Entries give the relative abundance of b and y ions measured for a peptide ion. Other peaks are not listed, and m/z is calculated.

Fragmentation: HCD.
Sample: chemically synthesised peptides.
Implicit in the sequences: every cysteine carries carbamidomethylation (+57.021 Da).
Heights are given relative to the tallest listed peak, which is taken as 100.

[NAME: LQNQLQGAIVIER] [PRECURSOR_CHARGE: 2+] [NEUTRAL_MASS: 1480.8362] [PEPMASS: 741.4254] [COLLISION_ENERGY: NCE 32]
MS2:
175.119 = 36 y1
242.150 = 85 b2
304.162 = 20 y2
356.193 = 37 b3
417.246 = 26 y3
484.251 = 36 b4
516.314 = 30 y4
563.833 = 2 y10++
597.336 = 13 b5
629.398 = 17 y5
700.435 = 16 y6
757.457 = 94 y7
853.453 = 4 b8
885.515 = 100 y8
966.537 = 1 b9
998.599 = 59 y9
1126.658 = 22 y10
1178.689 = 1 b11
1240.701 = 55 y11
//

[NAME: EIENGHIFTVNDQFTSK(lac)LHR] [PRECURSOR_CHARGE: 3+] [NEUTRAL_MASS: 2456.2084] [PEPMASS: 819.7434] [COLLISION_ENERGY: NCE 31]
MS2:
156.593 = 4 y2++
175.119 = 58 y1
312.178 = 36 y2
356.709 = 13 y5++
397.196 = 17 b7++
407.233 = 40 y6++
425.262 = 26 y3
480.767 = 3 y7++
486.219 = 7 b4
521.254 = 10 b9++
544.796 = 14 y8++
625.378 = 39 y4
627.809 = 6 b11++
659.331 = 14 y10++
680.300 = 44 b6
685.323 = 16 b12++
712.410 = 60 y5
749.352 = 9 b13++
813.458 = 100 y6
832.923 = 3 y13++
940.452 = 66 b8
957.995 = 5 y15++
960.526 = 54 y7
986.505 = 15 y16++
1016.984 = 3 b17++
1041.500 = 13 b9
1088.585 = 19 y8
1108.048 = 7 y18++
1140.568 = 12 b10
1142.056 = 2 b19++
1203.612 = 16 y9
1254.611 = 3 b11
1317.655 = 10 y10
1369.638 = 10 b12
1416.723 = 5 y11
1832.845 = 2 b16
//

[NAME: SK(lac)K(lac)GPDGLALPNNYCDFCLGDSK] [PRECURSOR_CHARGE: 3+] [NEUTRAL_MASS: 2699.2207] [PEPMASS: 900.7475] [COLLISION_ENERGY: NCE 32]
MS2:
147.113 = 83 y1
234.145 = 100 y2
288.155 = 44 b2
349.172 = 36 y3
406.193 = 75 y4
413.692 = 16 y7++
464.243 = 66 b8++
488.271 = 31 b3
499.761 = 13 b9++
519.277 = 40 y5
545.293 = 11 b4
551.221 = 7 y9++
642.346 = 6 b5
689.774 = 12 y11++
757.373 = 11 b6
795.322 = 4 y13++
800.404 = 4 b14++
814.394 = 74 b7
880.420 = 13 b15++
887.382 = 2 y15++
927.478 = 15 b8
941.403 = 4 y8
998.515 = 58 b9
1029.948 = 9 y18++
1111.599 = 25 b10
1176.535 = 10 b20++
1264.497 = 4 y10
1277.565 = 16 b22++
1322.695 = 2 b12
1378.540 = 9 y11
1492.583 = 28 y12
1599.801 = 7 b14
1886.841 = 3 y16
//

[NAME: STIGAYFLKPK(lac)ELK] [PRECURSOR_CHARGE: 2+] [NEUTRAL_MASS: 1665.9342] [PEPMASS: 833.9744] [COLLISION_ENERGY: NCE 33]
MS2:
147.113 = 27 y1
189.087 = 22 b2
260.197 = 15 y2
359.193 = 10 b4
619.363 = 20 y9++
683.392 = 19 y11++
686.408 = 100 y5
814.503 = 40 y6
927.587 = 35 y7
1074.656 = 47 y8
1237.719 = 33 y9
1365.778 = 28 y11
//

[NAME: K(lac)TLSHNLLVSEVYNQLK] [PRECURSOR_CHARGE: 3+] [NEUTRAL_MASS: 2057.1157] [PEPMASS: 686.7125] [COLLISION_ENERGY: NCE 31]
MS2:
147.113 = 53 y1
260.197 = 5 y2
302.171 = 25 b2
320.177 = 11 b5++
377.198 = 93 b6++
388.255 = 20 y3
415.255 = 4 b3
433.740 = 72 b7++
490.282 = 20 b8++
502.298 = 40 y4
539.816 = 6 b9++
540.290 = 1 y9++
639.346 = 14 b5
653.374 = 5 y11++
665.362 = 77 y5
697.388 = 5 b12++
710.396 = 2 y12++
753.389 = 35 b6
764.430 = 35 y6
778.920 = 3 b13++
778.925 = 3 y13++
822.441 = 6 y14++
835.941 = 6 b14++
866.473 = 66 b7
878.983 = 6 y15++
893.473 = 26 y7
899.970 = 2 b15++
956.512 = 3 b16++
979.557 = 58 b8
980.505 = 100 y8
1078.625 = 7 b9
1079.573 = 20 y9
1165.658 = 2 b10
1192.657 = 6 y10
1305.741 = 2 y11
1393.769 = 1 b12
//

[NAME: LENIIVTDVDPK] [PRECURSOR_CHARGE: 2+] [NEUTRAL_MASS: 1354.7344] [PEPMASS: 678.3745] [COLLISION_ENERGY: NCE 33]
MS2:
147.113 = 9 y1
243.134 = 46 b2
244.166 = 100 y2
357.177 = 76 b3
359.193 = 10 y3
458.261 = 12 y4
470.261 = 21 b4
573.288 = 8 y5
583.345 = 4 b5
674.336 = 27 y6
682.413 = 1 b6
773.404 = 53 y7
886.488 = 68 y8
999.572 = 11 y9
1112.583 = 1 b10
1113.615 = 22 y10
1242.658 = 3 y11
//

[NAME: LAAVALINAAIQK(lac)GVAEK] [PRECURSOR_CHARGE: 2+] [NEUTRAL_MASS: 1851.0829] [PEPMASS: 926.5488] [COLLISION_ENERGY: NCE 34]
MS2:
147.113 = 22 y1
185.128 = 60 b2
256.166 = 100 b3
276.155 = 12 y2
347.193 = 30 y3
355.234 = 42 b4
426.271 = 69 b5
446.261 = 9 y4
503.282 = 47 y5
539.355 = 42 b6
703.398 = 58 y6
831.457 = 44 y7
837.519 = 9 b9
944.541 = 41 y8
1015.578 = 54 y9
1086.615 = 48 y10
1200.658 = 88 y11
1313.742 = 67 y12
1426.826 = 35 y13
1497.864 = 37 y14
1596.932 = 6 y15
//

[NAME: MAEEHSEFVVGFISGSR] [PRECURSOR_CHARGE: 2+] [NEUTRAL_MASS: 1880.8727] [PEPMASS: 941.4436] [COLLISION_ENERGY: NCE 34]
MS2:
175.119 = 49 y1
203.085 = 19 b2
319.172 = 7 y3
332.127 = 12 b3
406.204 = 16 y4
461.170 = 4 b4
519.289 = 14 y5
598.229 = 23 b5
666.357 = 11 y6
685.261 = 18 b6
711.362 = 18 y13++
723.378 = 57 y7
814.304 = 15 b7
822.447 = 55 y8
875.923 = 4 y16++
921.515 = 31 y9
961.372 = 14 b8
1060.440 = 12 b9
1068.584 = 45 y10
1159.509 = 4 b10
1197.626 = 44 y11
1216.530 = 5 b11
1284.658 = 100 y12
1421.717 = 20 y13
1550.760 = 6 y14
//

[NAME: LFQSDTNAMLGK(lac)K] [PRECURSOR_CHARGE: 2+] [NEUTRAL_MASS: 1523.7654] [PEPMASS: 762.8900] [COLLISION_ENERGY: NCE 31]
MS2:
147.113 = 47 y1
261.160 = 13 b2
347.229 = 7 y2
389.218 = 8 b3
467.755 = 1 y8++
568.784 = 2 y10++
648.375 = 7 y5
692.325 = 3 b6
706.348 = 2 y12++
719.412 = 100 y6
833.455 = 9 y7
877.405 = 1 b8
934.503 = 10 y8
1008.445 = 1 b9
1049.530 = 11 y9
1136.562 = 27 y10
1178.551 = 3 b11
1264.620 = 4 y11
//

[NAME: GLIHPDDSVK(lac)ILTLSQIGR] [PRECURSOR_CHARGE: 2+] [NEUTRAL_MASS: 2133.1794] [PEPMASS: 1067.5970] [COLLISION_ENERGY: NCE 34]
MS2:
171.113 = 6 b2
175.119 = 13 y1
232.140 = 12 y2
284.197 = 3 b3
345.224 = 3 y3
421.256 = 33 b4
473.283 = 3 y4
560.315 = 6 y5
633.336 = 3 b6
673.399 = 4 y6
748.362 = 4 b7
774.447 = 12 y7
835.394 = 1 b8
857.473 = 3 y15++
887.531 = 16 y8
926.002 = 14 y16++
1000.615 = 11 y9
1134.579 = 10 b10
1200.731 = 15 y10
1247.663 = 7 b11
1299.799 = 6 y11
1360.747 = 2 b12
1386.832 = 21 y12
1501.858 = 14 y13
1616.885 = 11 y14
1713.938 = 100 y15
1850.997 = 3 y16
//

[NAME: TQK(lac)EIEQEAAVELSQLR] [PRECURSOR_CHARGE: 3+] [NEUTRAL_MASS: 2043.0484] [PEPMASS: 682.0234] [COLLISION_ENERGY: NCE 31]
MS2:
175.119 = 42 y1
230.114 = 26 b2
288.203 = 14 y2
373.214 = 5 y6++
401.203 = 45 b6++
416.262 = 21 y3
422.748 = 1 y7++
430.230 = 17 b3
458.267 = 1 y8++
465.232 = 26 b7++
503.294 = 84 y4
529.754 = 52 b8++
559.272 = 51 b4
565.272 = 47 b9++
600.791 = 12 b10++
616.378 = 76 y5
650.325 = 3 b11++
672.356 = 42 b5
714.846 = 3 b12++
745.420 = 100 y6
801.399 = 34 b6
844.489 = 73 y7
915.526 = 59 y8
929.457 = 26 b7
935.476 = 2 b16++
986.563 = 13 y9
1058.500 = 7 b8
1115.605 = 19 y10
1129.537 = 8 b9
1200.574 = 12 b10
1372.707 = 6 y12
1485.791 = 1 y13
//

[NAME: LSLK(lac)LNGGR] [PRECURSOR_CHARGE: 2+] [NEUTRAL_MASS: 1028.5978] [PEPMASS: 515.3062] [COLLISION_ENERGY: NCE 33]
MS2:
175.119 = 7 y1
201.123 = 21 b2
232.140 = 2 y2
289.162 = 11 y3
314.207 = 16 b3
358.706 = 13 y6++
403.205 = 47 y4
415.248 = 14 y7++
428.250 = 2 b8++
458.764 = 2 y8++
514.324 = 5 b4
516.289 = 100 y5
716.405 = 76 y6
829.489 = 49 y7
916.521 = 42 y8
//

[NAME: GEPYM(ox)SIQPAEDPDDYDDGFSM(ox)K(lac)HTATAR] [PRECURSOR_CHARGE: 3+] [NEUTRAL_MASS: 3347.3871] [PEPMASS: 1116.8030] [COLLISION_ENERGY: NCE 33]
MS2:
175.119 = 65 y1
347.204 = 51 y3
418.241 = 56 y4
519.289 = 61 y5
656.347 = 100 y6
844.373 = 38 y14++
856.464 = 70 y7
1007.926 = 84 y17++
1214.006 = 79 y21++
1294.621 = 55 y11
//

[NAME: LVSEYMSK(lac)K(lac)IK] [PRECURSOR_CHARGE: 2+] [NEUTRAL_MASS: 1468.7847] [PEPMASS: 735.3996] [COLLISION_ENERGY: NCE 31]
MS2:
147.113 = 32 y1
213.160 = 76 b2
260.197 = 11 y2
300.192 = 19 b3
374.234 = 2 y5++
429.234 = 7 b4
439.754 = 1 y6++
460.313 = 30 y3
521.286 = 8 y7++
585.807 = 1 y8++
592.298 = 3 b5
629.323 = 2 y9++
660.429 = 18 y4
662.347 = 1 b10++
678.858 = 1 y10++
723.338 = 1 b6
747.461 = 61 y5
810.370 = 1 b7
878.502 = 54 y6
1010.486 = 1 b8
1041.565 = 54 y7
1170.608 = 16 y8
1257.640 = 100 y9
1323.687 = 1 b10
1356.708 = 5 y10
//